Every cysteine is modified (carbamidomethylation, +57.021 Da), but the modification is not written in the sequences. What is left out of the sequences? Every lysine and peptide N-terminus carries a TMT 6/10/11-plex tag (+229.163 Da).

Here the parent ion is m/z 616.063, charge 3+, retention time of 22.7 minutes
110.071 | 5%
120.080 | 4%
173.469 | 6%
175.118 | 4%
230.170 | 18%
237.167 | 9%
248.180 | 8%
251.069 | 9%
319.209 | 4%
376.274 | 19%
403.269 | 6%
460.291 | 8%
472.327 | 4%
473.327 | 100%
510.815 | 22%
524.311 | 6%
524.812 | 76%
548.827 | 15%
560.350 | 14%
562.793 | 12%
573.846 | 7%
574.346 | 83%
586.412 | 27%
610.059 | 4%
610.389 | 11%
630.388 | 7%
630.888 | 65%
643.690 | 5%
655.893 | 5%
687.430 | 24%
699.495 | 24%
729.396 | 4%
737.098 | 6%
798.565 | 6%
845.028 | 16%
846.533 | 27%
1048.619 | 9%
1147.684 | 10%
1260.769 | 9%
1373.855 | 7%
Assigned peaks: 120.08 (Imm-F), 230.17 (intact tag), 237.17 (y2(2+)), 376.27 (y1), 403.27 (b3(2+)), 460.29 (b4(2+)), 473.33 (y2), 524.81 (b5(2+)), 574.35 (b6(2+)), 586.41 (y3), 610.06 (precursor-H2O(3+)), 610.39 (precursor-NH3(3+)), 630.89 (b7(2+)), 687.43 (b8(2+)), 699.50 (y4), 798.57 (y5), 1048.62 (b5), 1147.68 (b6), 1260.77 (b7), 1373.86 (b8)
Top hit: KFANEVILPK
Confidence: high
PTMs: only the fixed ones; Calculated mass: 1845.1696 Da; Intensity explained: 74%; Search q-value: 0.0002

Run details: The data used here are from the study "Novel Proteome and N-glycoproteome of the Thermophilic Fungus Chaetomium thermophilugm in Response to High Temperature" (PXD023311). The sample material stems from Thermochaetoides thermophila. Experimental condition: strain: CGMCC 3.17990; material: mycelium; medium: CCM medium; time: 3 days growth; temperature: 30, 50 and 55 °C mixed in one TMT set; fraction: 3. The proteins underwent trypsin digestion. Spectra were acquired by HCD fragmentation; the instrument was Q Exactive Plus.